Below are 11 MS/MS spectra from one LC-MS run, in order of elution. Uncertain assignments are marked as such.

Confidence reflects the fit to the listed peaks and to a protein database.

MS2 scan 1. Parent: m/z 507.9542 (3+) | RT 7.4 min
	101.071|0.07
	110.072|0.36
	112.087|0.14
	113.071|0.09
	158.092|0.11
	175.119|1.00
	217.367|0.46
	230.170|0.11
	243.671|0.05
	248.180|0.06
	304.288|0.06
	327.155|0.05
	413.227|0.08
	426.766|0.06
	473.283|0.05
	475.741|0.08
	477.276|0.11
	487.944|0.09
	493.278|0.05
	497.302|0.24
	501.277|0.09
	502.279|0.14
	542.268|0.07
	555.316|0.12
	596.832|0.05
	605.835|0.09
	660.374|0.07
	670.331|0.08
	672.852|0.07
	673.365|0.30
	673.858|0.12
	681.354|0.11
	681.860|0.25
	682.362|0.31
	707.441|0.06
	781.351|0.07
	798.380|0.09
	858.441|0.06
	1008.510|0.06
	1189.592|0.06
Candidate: (+229.16)-RQPLQQETHR
Match probability: 0.99
Calculated mass: 1520.8375 Da
What each peak is:
| m/z | ion |
|---|---|
| 101.071 | imm(Q) |
| 110.072 | imm(H) |
| 112.087 | imm(R-NH3) |
| 158.092 | y1-NH3 |
| 175.119 | y1 |
| 230.170 | cleaved tag |
| 327.155 | y5-NH3^2 |
| 413.227 | y3 |
| 426.766 | b5^2 |
| 497.302 | b2-NH3 |
| 502.279 | prec-NH3^3 |
| 542.268 | y4 |
| 555.316 | b7^2 |
| 596.832 | b8-H2O^2 |
| 605.835 | b8^2 |
| 670.331 | y5 |
| 707.441 | b4-NH3 |
| 781.351 | y6-NH3 |
| 798.380 | y6 |
| 1008.510 | y8 |

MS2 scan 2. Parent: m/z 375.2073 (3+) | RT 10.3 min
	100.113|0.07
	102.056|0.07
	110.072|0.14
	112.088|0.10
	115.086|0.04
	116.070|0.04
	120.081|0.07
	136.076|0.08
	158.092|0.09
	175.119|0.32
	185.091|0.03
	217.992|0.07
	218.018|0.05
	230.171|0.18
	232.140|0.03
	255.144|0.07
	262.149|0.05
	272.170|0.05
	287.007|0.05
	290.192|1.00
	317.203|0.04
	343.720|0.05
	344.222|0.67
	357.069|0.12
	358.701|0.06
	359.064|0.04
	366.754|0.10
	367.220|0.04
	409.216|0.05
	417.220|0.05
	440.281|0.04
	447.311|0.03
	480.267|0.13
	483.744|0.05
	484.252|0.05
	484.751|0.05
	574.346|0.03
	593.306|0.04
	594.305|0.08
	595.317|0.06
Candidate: (+229.16)-AREEFSR
Match probability: 0.90
Calculated mass: 1122.5985 Da
What each peak is:
| m/z | ion |
|---|---|
| 102.056 | imm(E) |
| 112.088 | imm(R-NH3) |
| 120.081 | imm(F) |
| 158.092 | y1-NH3 |
| 175.119 | y1 |
| 230.171 | cleaved tag |
| 262.149 | y2 |
| 409.216 | y3 |
| 440.281 | b2-NH3 |

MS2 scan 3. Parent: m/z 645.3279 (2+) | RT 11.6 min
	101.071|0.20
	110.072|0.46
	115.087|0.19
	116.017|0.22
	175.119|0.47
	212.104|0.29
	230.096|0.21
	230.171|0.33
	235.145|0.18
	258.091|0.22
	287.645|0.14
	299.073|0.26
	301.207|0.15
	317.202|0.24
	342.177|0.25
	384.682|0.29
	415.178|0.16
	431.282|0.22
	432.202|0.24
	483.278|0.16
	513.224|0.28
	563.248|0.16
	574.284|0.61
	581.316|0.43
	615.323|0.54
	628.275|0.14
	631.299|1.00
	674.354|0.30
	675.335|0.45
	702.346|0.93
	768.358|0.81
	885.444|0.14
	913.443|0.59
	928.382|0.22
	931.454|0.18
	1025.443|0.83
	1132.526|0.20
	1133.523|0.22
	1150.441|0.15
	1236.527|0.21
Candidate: (+229.16)-AVC(+57.02)DQGAPSR
Match probability: 0.90
Calculated mass: 1288.6397 Da
What each peak is:
| m/z | ion |
|---|---|
| 101.071 | imm(Q) |
| 175.119 | y1 |
| 230.171 | cleaved tag |
| 301.207 | b1 |
| 342.177 | y3-NH3 |
| 615.323 | y6 |
| 675.335 | b4 |
| 913.443 | b7-H2O |
| 931.454 | b7 |

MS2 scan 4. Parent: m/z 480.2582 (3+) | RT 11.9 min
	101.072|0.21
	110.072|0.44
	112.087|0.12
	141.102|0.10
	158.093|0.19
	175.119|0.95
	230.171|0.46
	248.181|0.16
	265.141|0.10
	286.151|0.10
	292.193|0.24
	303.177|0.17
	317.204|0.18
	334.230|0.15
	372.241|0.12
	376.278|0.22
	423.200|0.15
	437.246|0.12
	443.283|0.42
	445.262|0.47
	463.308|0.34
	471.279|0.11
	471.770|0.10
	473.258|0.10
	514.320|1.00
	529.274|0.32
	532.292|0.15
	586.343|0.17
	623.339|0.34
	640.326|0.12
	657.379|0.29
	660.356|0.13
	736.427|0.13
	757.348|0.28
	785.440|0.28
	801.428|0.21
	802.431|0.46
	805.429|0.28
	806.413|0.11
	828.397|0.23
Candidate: (+229.16)-AAAAPAGGNPEQR
Match probability: 0.99
Calculated mass: 1437.7527 Da
What each peak is:
| m/z | ion |
|---|---|
| 101.072 | imm(Q) |
| 112.087 | imm(R-NH3) |
| 158.093 | y1-NH3 |
| 175.119 | y1 |
| 230.171 | cleaved tag |
| 265.141 | y4^2 |
| 286.151 | y2-NH3 |
| 303.177 | y2 |
| 372.241 | b2 |
| 443.283 | b3 |
| 514.320 | b4 |
| 529.274 | y4 |
| 828.397 | y8 |

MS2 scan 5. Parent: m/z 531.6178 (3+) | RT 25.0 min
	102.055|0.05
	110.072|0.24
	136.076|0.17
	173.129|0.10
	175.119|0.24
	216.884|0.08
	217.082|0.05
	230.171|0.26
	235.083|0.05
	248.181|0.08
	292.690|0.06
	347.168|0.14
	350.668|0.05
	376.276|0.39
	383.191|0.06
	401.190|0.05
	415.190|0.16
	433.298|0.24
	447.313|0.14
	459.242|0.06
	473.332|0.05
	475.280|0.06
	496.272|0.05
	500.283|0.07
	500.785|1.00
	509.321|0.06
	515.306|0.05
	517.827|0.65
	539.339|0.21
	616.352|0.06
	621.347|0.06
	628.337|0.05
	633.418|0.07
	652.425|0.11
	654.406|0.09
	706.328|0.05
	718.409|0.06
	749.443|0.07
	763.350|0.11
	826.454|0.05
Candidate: (+229.16)-DMTEGPGGSVGK(+229.16)
Match probability: 0.90
Calculated mass: 1591.8282 Da
What each peak is:
| m/z | ion |
|---|---|
| 102.055 | imm(E) |
| 230.171 | cleaved tag |
| 376.276 | y1 |
| 433.298 | y2 |
| 706.328 | b4 |
| 763.350 | b5 |

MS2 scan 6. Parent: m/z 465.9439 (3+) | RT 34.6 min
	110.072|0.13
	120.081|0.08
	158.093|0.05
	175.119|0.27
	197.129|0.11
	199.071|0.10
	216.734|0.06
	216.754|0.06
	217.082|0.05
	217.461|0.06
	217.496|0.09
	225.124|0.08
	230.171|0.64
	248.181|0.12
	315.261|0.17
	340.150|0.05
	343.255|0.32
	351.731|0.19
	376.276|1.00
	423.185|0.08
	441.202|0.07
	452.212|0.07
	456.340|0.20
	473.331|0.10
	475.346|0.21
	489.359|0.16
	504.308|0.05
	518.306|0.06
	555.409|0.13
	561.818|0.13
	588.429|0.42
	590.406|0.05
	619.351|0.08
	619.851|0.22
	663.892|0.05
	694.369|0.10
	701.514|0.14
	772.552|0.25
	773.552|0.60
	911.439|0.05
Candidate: (+229.16)-K(+229.16)DFWSVR
Match probability: 0.90
Calculated mass: 1394.8076 Da
What each peak is:
| m/z | ion |
|---|---|
| 120.081 | imm(F) |
| 158.093 | y1-NH3 |
| 175.119 | y1 |
| 230.171 | cleaved tag |
| 351.731 | b2^2 |
| 518.306 | b4^2 |
| 561.818 | b5^2 |
| 694.369 | y5 |

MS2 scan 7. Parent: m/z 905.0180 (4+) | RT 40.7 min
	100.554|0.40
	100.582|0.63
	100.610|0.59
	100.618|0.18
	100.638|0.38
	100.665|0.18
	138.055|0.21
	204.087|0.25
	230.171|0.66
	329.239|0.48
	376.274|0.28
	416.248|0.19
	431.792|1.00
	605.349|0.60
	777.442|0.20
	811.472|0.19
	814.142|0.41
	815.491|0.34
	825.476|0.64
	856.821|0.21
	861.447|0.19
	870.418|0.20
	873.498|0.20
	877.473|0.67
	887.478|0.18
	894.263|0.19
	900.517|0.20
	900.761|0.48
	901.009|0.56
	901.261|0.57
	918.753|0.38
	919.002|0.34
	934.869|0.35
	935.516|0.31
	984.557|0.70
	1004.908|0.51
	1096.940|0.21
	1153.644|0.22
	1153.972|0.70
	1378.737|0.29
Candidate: (+229.16)-VFEPLPHENK(+229.16)PLTLSSYQTDK(+229.16)EK(+229.16)
Match probability: 0.90
Calculated mass: 3616.0324 Da
What each peak is:
| m/z | ion |
|---|---|
| 230.171 | cleaved tag |
| 329.239 | b1 |
| 376.274 | y1 |
| 431.792 | y3^2 |
| 605.349 | b3 |
| 815.491 | b5 |
| 825.476 | b10^2 |
| 856.821 | y16^3 |
| 900.517 | prec-H2O^4 |
| 900.761 | prec-NH3^4 |
| 901.009 | prec-NH3^4 M+1 |
| 901.261 | prec-NH3^4 M+2 |
| 934.869 | y18^3 |
| 984.557 | y13^2 |
| 1004.908 | y20^3 |
| 1096.940 | y22^3 |

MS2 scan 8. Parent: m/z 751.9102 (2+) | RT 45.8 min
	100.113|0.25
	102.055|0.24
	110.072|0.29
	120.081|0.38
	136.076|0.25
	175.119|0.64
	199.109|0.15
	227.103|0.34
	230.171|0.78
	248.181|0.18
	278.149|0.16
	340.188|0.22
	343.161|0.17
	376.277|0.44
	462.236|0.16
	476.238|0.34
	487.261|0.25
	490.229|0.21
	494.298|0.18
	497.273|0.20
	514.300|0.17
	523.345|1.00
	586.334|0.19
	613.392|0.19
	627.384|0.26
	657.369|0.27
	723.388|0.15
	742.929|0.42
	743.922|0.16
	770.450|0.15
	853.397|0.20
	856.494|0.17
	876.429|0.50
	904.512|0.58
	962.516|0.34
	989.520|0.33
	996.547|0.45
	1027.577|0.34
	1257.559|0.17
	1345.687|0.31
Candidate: (+229.16)-MDASLEIPLER
Match probability: 0.90
Calculated mass: 1501.8013 Da
What each peak is:
| m/z | ion |
|---|---|
| 102.055 | imm(E) |
| 175.119 | y1 |
| 230.171 | cleaved tag |
| 340.188 | int. EIP |
| 476.238 | b2 |
| 497.273 | y4-NH3 |
| 514.300 | y4 |
| 627.384 | y5 |
| 876.429 | b6 |
| 989.520 | b7 |
| 1027.577 | y9 |

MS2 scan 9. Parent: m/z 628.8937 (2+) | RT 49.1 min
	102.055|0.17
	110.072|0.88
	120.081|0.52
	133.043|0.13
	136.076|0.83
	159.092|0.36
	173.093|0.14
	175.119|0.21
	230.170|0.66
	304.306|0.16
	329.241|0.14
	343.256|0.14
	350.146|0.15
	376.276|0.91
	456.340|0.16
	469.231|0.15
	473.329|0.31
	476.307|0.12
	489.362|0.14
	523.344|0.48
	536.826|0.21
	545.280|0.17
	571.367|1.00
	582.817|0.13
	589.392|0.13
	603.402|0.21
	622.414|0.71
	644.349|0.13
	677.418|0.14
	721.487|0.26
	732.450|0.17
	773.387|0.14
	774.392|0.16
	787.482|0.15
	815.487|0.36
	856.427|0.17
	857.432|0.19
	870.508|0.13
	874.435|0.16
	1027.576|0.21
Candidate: (+229.16)-LDIGLELVR
Match probability: 0.35
Other contenders: (+229.16)-VELLEGVLR, probability 0.25
The fragments do not clearly separate these candidates.
What each peak is, assuming the first:
| m/z | ion |
|---|---|
| 102.055 | imm(E) |
| 175.119 | y1 |
| 230.170 | cleaved tag |
| 343.256 | b1 |
| 571.367 | b3 |
| 870.508 | b6 |

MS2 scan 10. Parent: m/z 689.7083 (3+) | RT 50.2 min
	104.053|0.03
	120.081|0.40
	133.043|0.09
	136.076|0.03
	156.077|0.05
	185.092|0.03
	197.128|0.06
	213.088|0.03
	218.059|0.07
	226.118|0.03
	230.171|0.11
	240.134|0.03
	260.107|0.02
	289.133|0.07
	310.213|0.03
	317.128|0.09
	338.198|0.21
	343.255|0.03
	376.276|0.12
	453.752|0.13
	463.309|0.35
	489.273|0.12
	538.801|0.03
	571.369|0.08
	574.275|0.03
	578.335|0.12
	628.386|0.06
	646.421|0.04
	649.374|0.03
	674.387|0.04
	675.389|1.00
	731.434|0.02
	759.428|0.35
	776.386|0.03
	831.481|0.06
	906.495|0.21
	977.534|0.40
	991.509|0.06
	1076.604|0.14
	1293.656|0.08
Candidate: (+229.16)-ILDGMFAVC(+57.02)GVPDSK(+229.16)
Match probability: 0.99
Calculated mass: 2066.0946 Da
What each peak is:
| m/z | ion |
|---|---|
| 104.053 | imm(M) |
| 120.081 | imm(F) |
| 133.043 | imm(C(cam)) |
| 185.092 | int. PD-CO |
| 197.128 | int. VP |
| 213.088 | int. PD |
| 218.059 | int. C(+57.02)G |
| 230.171 | cleaved tag |
| 260.107 | int. VC(+57.02) |
| 317.128 | int. VC(+57.02)G |
| 338.198 | y4^2 |
| 343.255 | b1 |
| 376.276 | y1 |
| 463.309 | y2 |
| 571.369 | b3 |
| 578.335 | y3 |
| 628.386 | b4 |
| 675.389 | y4 |
| 731.434 | a5 |
| 759.428 | b5 |
| 831.481 | y6 |
| 906.495 | b6 |
| 977.534 | b7 |
| 991.509 | y7 |
| 1076.604 | b8 |
| 1293.656 | b10 |

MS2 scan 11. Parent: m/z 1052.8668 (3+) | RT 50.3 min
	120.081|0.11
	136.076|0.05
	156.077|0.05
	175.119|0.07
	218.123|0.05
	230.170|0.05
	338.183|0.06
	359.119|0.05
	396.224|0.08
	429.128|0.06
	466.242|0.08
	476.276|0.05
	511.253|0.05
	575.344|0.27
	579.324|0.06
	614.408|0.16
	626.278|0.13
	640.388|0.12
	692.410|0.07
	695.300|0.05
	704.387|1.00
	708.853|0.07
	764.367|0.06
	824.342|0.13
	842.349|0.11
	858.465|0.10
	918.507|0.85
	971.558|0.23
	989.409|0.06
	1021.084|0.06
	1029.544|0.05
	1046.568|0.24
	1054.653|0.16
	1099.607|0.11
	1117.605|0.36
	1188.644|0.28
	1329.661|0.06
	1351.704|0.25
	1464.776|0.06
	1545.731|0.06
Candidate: (+229.16)-M(+15.99)VVEPGLQDDSEFLYAAQPELLQYR
Match probability: 0.99
Calculated mass: 3155.5688 Da
What each peak is:
| m/z | ion |
|---|---|
| 120.081 | imm(F) |
| 136.076 | imm(Y) |
| 175.119 | y1 |
| 230.170 | cleaved tag |
| 338.183 | y2 |
| 359.119 | int. QDD |
| 396.224 | int. PGLQ |
| 466.242 | y3 |
| 476.276 | b2 |
| 511.253 | int. PGLQD |
| 575.344 | b3 |
| 579.324 | y4 |
| 626.278 | int. PGLQDD |
| 640.388 | b4-CH4SO |
| 692.410 | y5 |
| 704.387 | b4 |
| 858.465 | b6 |
| 918.507 | y7 |
| 1029.544 | y8-NH3 |
| 1046.568 | y8 |
| 1099.607 | b8 |
| 1117.605 | y9 |
| 1188.644 | y10 |
| 1329.661 | b10 |
| 1351.704 | y11 |
| 1464.776 | y12 |
| 1545.731 | b12 |

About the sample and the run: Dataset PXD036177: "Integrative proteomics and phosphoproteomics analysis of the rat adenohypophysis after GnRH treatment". The origin of the sample is Rattus norvegicus. The sample was digested using trypsin. Instrument and fragmentation method: Q Exactive HF, HCD.